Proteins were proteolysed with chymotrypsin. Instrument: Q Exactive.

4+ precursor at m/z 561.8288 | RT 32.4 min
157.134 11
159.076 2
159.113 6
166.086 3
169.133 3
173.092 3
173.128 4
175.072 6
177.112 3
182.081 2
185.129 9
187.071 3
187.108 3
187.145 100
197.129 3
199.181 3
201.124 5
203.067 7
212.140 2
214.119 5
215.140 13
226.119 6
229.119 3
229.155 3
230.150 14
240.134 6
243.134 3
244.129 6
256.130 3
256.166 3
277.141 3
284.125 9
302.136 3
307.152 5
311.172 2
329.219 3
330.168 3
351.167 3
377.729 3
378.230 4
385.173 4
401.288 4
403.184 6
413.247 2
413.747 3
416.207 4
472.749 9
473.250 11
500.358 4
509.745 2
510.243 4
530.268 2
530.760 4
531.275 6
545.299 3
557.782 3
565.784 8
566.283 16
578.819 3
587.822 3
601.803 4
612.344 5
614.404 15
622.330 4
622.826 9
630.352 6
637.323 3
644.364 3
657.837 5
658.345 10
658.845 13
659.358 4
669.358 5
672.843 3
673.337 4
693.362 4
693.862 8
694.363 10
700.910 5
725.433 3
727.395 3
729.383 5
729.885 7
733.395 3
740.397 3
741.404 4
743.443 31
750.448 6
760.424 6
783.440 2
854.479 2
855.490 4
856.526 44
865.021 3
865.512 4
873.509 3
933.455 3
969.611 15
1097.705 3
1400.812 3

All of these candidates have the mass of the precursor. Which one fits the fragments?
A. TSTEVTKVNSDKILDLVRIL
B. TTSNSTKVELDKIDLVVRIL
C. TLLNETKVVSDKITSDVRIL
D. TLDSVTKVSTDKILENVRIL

Final answer: D, TLDSVTKVSTDKILENVRIL. Compare the matched b and y ions: 2 for A, 4 for B, 3 for C and 13 for D.

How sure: high
Fragment matches: 159.11 (SV-CO internal), 173.13 (VT-CO internal), 175.07 (DS-CO internal), 187.11 (SV internal), 187.15 (a2), 197.13 (b2-H2O), 201.12 (VT internal), 203.07 (DS internal), 212.14 (TK-H2O internal), 214.12 (NV internal), 215.14 (b2), 229.12 (LD internal), 230.15 (TK internal), 243.13 (LE internal), 244.13 (DK internal), 284.13 (DSV-H2O internal), 302.14 (DSV internal), 329.22 (VTK internal), 330.17 (b3), 401.29 (y3), 403.18 (DSVT internal), 500.36 (y4), 565.78 (b11-NH3++), 614.40 (y5), 700.91 (y12++), 725.43 (y6-H2O), 727.40 (b7-H2O), 743.44 (y6), 750.45 (y13++), 856.53 (y7), 865.02 (y15++), 969.61 (y8), 1097.71 (y9), 1400.81 (y12)